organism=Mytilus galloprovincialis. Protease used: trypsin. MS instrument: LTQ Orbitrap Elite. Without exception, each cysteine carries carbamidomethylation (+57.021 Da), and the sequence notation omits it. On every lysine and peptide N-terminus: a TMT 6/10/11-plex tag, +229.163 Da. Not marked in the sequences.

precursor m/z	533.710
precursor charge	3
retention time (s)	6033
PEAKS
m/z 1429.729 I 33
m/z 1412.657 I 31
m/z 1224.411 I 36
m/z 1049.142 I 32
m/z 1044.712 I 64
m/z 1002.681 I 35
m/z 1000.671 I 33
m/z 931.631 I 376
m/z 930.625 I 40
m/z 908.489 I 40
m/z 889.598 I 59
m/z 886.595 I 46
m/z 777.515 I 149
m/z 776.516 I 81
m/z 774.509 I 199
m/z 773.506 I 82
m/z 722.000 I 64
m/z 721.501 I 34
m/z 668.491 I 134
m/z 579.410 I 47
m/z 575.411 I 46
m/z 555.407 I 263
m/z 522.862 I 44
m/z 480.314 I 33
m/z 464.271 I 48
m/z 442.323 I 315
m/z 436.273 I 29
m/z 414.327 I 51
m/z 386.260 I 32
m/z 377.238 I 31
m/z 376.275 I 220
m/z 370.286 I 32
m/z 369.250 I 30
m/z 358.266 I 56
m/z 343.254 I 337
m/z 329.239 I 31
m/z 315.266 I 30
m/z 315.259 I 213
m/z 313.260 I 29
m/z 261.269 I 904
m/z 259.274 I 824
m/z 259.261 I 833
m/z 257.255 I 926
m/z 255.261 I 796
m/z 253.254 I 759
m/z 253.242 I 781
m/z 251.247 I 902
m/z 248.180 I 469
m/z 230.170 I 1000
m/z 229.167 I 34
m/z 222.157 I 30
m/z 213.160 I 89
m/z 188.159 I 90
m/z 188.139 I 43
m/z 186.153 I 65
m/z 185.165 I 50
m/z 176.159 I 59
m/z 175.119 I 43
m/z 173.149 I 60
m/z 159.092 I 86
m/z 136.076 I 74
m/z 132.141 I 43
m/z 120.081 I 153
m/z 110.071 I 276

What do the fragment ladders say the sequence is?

Neutral precursor mass: 1598.108 Da, from m/z 533.710 at charge 3+.

y ladder, starting at 19.018 for water plus a proton, read from the C-terminus:
y1 376.275: +357.257 = K(+229.16)
y ion 931.631: +555.356 = an unread stretch
y ion 1044.712: +113.081 = L/I
What is left from the last y ion to MH+: 554.40 = an unread stretch

The b ladder begins at 1.007 (a proton) and is read from the N-terminus:
b1 343.254: +342.247 = L/I with the terminal +229.16
b2 442.323: +99.069 = V
b3 555.407: +113.084 = L/I
b4 668.491: +113.084 = L/I

These singly charged ions give only part of the sequence: LVLL(555.356 Da)K. Leu and Ile weigh the same, so both are written L.

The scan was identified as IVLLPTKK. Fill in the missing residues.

PTK(tmt) weighs 555.358, for the gap of 555.356.
Its calculated mass is 1598.110 Da, and the precursor gives 1598.108.

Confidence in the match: high
Assignments: 230.170 is cleaved tag, 315.259 is a1, 343.254 is b1, 358.266 is y1-H2O, 376.275 is y1, 414.327 is a2, 442.323 is b2, 522.862 is y5++, 555.407 is b3, 668.491 is b4, 931.631 is y4, 1044.712 is y5